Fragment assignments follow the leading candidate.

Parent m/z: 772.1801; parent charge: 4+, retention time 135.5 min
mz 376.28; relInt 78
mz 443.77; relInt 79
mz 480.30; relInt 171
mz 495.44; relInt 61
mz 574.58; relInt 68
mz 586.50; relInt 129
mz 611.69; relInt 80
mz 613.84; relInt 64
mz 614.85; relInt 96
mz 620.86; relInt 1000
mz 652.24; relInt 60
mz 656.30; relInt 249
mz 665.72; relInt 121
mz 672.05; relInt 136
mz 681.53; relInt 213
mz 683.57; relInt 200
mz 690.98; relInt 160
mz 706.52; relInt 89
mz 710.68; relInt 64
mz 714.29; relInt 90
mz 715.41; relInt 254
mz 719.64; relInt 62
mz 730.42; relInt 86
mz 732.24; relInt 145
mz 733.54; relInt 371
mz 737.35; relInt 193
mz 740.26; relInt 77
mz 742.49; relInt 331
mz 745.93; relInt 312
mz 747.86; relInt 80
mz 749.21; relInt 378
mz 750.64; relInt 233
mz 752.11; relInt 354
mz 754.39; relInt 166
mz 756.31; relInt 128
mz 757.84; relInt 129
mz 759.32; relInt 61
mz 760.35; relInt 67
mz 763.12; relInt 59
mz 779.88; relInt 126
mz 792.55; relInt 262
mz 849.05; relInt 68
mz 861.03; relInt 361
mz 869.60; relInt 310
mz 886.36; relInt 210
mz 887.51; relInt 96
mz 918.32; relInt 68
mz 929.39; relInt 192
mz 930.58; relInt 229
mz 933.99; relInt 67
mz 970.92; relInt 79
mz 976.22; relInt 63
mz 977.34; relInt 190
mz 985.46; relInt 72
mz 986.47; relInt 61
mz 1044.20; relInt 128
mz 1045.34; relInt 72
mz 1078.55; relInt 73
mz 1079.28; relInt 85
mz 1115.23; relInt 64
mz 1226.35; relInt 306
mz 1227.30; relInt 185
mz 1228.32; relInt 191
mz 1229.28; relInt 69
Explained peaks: 480.30 (y4) | 613.84 (y12²⁺) | 620.86 (b12³⁺) | 652.24 (y6) | 672.05 (b14³⁺) | 681.53 (y17³⁺) | 683.57 (b10²⁺) | 715.41 (b4-H2O) | 732.24 (y7-NH3) | 749.21 (y7) | 752.11 (b11²⁺) | 779.88 (b17³⁺) | 792.55 (y13²⁺) | 861.03 (y14²⁺) | 869.60 (b20³⁺) | 929.39 (b6 or y15²⁺) | 930.58 (b12²⁺) | 1079.28 (y18²⁺) | 1226.35 (y12) | 1227.30 (y12 isotope)
Assignment: [TMT6plex]-EQVFPVDALHHK[TMT6plex]PGPLLPGDSAFR
Probability correct: 99%
Modified residues: a TMT 6/10/11-plex tag on the N-terminus and a TMT 6/10/11-plex tag on K12; Calculated monoisotopic mass: 3084.6915 Da; Intensity explained: 49%; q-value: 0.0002; Protein match: DNA polymerase subunit gamma-2 (POLG2, Q9UHN1); Order not shown by the fragments: E1-V6, A8-H10, P13-G14, P15-L17, G19-D20, S21-R24

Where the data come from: organism=Homo sapiens. The sample: run type: fraction series; material: hiPSC-derived pancreatic endocrine cells and adult pancreatic islets (mixed in TMT pool); extract: basic pH reversed-phase peptide fraction. The peptides come from proteins digested with trypsin. MS/MS on Orbitrap Fusion, fragmentation by CID. Expect fragment mass errors of up to 0.5 m/z.